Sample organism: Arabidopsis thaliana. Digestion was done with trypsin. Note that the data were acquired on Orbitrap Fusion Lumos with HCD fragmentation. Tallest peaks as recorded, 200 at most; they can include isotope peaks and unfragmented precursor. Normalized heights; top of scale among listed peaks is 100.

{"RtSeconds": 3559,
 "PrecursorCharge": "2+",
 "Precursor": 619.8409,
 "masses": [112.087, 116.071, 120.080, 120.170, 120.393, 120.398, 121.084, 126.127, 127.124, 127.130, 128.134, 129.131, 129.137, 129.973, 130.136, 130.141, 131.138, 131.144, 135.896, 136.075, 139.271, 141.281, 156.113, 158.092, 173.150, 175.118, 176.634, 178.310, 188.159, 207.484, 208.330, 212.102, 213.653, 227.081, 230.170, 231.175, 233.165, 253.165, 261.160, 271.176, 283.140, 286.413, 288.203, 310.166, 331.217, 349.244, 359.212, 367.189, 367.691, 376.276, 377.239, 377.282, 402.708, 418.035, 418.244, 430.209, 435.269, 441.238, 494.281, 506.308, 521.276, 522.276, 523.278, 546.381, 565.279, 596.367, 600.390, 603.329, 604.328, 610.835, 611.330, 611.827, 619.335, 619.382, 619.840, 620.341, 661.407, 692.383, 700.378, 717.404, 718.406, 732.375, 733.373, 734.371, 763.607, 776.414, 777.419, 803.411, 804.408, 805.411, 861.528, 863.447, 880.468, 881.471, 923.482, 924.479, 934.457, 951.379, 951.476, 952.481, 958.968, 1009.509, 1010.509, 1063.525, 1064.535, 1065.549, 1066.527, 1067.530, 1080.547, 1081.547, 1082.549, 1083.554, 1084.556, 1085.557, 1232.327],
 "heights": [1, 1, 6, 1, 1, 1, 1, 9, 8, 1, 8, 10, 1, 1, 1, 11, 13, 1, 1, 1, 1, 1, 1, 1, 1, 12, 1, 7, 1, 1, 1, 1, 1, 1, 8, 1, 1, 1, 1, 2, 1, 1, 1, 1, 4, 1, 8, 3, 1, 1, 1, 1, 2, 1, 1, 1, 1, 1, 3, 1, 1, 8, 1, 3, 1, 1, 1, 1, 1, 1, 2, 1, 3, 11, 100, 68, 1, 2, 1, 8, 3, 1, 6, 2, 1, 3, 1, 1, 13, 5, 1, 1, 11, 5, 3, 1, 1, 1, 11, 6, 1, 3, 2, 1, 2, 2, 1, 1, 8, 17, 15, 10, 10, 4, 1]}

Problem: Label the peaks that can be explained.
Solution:
112.087,imm(R-NH3)
120.080,imm(F)
126.127,reporter
127.124,reporter
127.130,reporter
128.134,reporter
129.131,reporter
129.137,reporter
130.136,reporter
130.141,reporter
131.138,reporter
131.144,reporter
136.075,imm(Y)
158.092,y(1)-NH3+
175.118,y(1)+
212.102,int PN
230.170,cleaved tag
231.175,cleaved tag isotope
233.165,int FI-CO
261.160,int FI
271.176,y(2)-NH3+
283.140,int PNA
288.203,y(2)+
331.217,a(1)+
359.212,b(1)+
418.244,y(3)-NH3+
430.209,int PNAF
435.269,y(3)+
494.281,a(2)+
506.308,y(4)+
522.276,b(2)+
523.278,b(2)+ isotope
603.329,y(5)-NH3+
610.835,p-H2O++
611.330,p-NH3++
611.827,p-NH3++ isotope
619.840,p++
620.341,p++ isotope
700.378,y(6)-NH3+
717.404,y(6)+
718.406,y(6)+ isotope
733.373,b(4)+
734.371,b(4)+ isotope
776.414,a(5)+
777.419,a(5)+ isotope
804.408,b(5)+
805.411,b(5)+ isotope
863.447,y(7)-NH3+
880.468,y(7)+
881.471,y(7)+ isotope
923.482,a(6)+
924.479,a(6)+ isotope
934.457,b(6)-NH3+
951.476,b(6)+
952.481,b(6)+ isotope

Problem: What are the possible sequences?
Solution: [TMT6plex]-EYPNAFIR (firm)

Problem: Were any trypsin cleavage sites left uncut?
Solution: No missed sites.

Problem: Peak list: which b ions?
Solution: b1, b2, b4, b5 and b6.

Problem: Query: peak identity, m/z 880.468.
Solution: m/z 880.468 is y(7)+: the last 7 residues (YPNAFIR), charge 1+.